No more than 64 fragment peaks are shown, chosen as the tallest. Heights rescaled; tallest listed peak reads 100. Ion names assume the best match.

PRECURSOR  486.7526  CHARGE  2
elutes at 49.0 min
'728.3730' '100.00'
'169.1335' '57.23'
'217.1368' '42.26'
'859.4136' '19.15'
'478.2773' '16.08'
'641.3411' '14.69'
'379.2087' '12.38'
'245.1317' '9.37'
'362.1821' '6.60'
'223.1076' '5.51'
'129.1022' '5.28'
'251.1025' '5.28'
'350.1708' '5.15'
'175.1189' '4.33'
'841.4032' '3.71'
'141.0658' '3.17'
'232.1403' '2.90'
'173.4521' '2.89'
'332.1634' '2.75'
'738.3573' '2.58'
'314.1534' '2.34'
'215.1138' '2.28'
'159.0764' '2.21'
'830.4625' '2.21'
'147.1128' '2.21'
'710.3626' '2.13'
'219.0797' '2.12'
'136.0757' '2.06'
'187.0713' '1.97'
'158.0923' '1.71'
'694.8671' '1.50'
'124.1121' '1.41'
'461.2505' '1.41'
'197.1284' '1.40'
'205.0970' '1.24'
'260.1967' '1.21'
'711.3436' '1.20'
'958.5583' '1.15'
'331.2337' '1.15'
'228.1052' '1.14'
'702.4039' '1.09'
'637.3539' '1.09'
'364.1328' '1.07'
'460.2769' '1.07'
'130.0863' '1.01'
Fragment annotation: 175.12 y1 +R, 232.14 y2 +G, 379.21 y3 +F, 478.28 y4 +V, 641.34 y5 +Y, 728.37 y6 +S, 859.41 y7 +M, 245.13 b2 +LM, 332.16 b3 +S, 158.09 y1-17, 215.11 y2-17, 362.18 y3-17, 461.25 y4-17, 710.36 y6-18, 711.34 y6-17, 841.40 y7-18, 314.15 b3-18, 217.14 a2, 205.10 int FG, 219.08 int MS, 223.11 int SY-28, 251.10 int SY, 350.17 int SYV, 136.08 imm(Y)
Top hit: LMSYVFGR
P(correct): 0.99
PTMs: none | Molecular formula: C45H69N11O11S | Calculated monoisotopic mass: 971.4899 Da | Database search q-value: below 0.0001 | Protein match: Hydrogenase-4 component I, small subunit (hyfI, A0AA86AN04) | Protein positions: 195-202 | Neutral mass: 971.491 Da

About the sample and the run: Organisms in this study: Sulfurospirillum multivorans and Sulfurospirillum cavolei NBRC 109482. Sample conditions: material: cells; extract: crude extract, short SDS gel cleanup. Digestion protease: trypsin. Measured on Orbitrap Fusion (HCD).